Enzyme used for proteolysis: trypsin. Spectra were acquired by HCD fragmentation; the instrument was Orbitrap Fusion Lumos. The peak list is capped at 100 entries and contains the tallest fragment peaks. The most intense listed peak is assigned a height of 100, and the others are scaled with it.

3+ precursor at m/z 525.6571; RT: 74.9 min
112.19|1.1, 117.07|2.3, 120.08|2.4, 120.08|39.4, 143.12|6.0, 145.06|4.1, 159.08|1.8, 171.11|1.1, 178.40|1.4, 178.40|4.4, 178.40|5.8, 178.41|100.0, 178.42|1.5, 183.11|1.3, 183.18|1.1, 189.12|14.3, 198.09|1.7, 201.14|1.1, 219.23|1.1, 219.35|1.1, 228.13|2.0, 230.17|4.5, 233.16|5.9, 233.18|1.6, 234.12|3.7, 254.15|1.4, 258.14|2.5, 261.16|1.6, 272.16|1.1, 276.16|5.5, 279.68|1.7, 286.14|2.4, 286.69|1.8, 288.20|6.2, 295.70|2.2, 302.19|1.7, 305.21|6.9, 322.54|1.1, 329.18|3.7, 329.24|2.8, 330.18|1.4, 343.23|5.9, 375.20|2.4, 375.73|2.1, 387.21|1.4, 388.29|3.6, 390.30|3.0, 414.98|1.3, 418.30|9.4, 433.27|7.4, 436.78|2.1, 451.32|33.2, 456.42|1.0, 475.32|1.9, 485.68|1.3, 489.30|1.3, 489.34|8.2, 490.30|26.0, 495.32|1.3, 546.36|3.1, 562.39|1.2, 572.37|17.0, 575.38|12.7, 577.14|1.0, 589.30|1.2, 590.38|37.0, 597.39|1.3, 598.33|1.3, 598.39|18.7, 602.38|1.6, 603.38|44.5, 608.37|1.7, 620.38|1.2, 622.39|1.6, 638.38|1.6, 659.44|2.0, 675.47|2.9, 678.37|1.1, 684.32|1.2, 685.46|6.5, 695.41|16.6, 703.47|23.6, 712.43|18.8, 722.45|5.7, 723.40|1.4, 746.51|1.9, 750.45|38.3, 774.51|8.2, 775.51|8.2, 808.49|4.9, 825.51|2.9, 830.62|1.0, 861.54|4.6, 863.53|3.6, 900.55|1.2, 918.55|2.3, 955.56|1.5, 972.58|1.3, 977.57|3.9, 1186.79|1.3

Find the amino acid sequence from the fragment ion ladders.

The precursor, m/z 525.6571 with charge state 3+, has neutral mass 1573.949 Da.

From a start of water plus a proton (19.018), the y ions read from the C-terminal end:
y1 451.32: +432.30 = K(+304.21)
y2 598.39: +147.07 = F
y3 712.43: +114.04 = N
y4 825.51: +113.08 = L/I
Gap between the last y ion and the whole peptide (MH+): 749.45 = an unread stretch

b series from the N-terminal end, starting value H+ (1.007):
b1 433.27: +432.26 = Q with the terminal +304.21
b2 490.30: +57.03 = G
b3 603.38: +113.08 = L/I
b4 750.45: +147.07 = F
b5 863.53: +113.08 = L/I
b6 977.57: +114.04 = N
End of the b ladder to MH+ - H2O: 579.38 = a gap that may be F + K(+304.21) (this step gives no order)

Peptide: [+304.2071]-QGIFLNFK[+304.2071] | calculated mass: 1573.948 Da. These steps cannot tell L from I.

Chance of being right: 99%
Peak labels: 120.08 -> immonium F | 143.12 -> int(GI-28) | 171.11 -> int(GI) | 228.13 -> int(LN) | 233.16 -> int(IF-28) | 261.16 -> int(IF) | 305.21 -> whole tag | 375.20 -> int(FLN) | 433.27 -> b1 | 451.32 -> y1 | 490.30 -> b2 | 575.38 -> a3 | 598.39 -> y2 | 603.38 -> b3 | 695.41 -> y3-17 | 712.43 -> y3 | 722.45 -> a4 | 750.45 -> b4 | 808.49 -> y4-17 | 825.51 -> y4 | 863.53 -> b5 | 955.56 -> y5-17 | 977.57 -> b6